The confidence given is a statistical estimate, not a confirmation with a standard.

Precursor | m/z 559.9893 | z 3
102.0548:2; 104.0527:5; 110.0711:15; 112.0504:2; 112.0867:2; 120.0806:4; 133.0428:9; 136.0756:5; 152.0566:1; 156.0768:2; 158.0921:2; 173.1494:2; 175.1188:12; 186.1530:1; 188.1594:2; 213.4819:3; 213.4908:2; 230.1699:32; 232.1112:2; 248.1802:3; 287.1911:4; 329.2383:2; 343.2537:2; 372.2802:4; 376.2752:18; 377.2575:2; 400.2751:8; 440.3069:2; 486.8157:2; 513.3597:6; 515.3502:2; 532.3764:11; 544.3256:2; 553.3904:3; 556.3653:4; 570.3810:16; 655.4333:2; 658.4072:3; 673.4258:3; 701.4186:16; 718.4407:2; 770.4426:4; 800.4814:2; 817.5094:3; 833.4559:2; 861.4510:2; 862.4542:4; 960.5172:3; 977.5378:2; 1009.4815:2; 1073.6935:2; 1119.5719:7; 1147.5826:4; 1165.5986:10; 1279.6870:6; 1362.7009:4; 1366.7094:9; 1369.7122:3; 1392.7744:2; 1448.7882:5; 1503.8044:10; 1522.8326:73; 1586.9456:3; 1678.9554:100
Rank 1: [TMT6plex]-GLLGMC[Carbamidomethyl]VGEK[TMT6plex]R
How sure: very high
Modifications: a TMT 6/10/11-plex tag on the N-terminus, carbamidomethylation on C6 and a TMT 6/10/11-plex tag on K10; Formula: C66[13C]8H130N18[15N]2O19S2; Source protein: Peptidyl-prolyl cis-trans isomerase FKBP9 (FKBP9, O95302); Protein positions: 209-219; Precursor neutral mass: 1676.946 Da
Fragment annotation:
102.0548	immonium E
104.0527	immonium M
112.0867	immonium R-NH3
133.0428	immonium C(cam)
158.0921	y(1)-NH3
175.1188	y(1)
230.1699	whole tag
287.1911	b(1)
372.2802	a(2)
400.2751	b(2)
513.3597	b(3)
515.3502	y(2)-NH3
532.3764	y(2)
544.3256	int. GEK[TMT6plex]
570.3810	b(4)
673.4258	a(5)
701.4186	b(5)
718.4407	y(4)
800.4814	y(5)-NH3
817.5094	y(5)
833.4559	a(6)
861.4510	b(6)
960.5172	b(7)
977.5378	y(6)
1147.5826	y(8)-H2O
1165.5986	y(8)

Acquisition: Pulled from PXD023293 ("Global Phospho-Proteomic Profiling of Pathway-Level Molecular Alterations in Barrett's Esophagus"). Biological source: Homo sapiens. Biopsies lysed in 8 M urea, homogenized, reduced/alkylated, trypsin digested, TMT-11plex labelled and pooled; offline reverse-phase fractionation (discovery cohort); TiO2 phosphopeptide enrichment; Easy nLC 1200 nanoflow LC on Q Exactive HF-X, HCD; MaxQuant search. The sample: material: esophageal biopsy; multiplexed: Barrett's esophagus, paired adjacent normal and non-Barrett's control biopsies. The peptides come from proteins digested with trypsin. Acquisition was done on Q Exactive HF-X. The software merged each recognised isotope cluster into one peak at charge 1.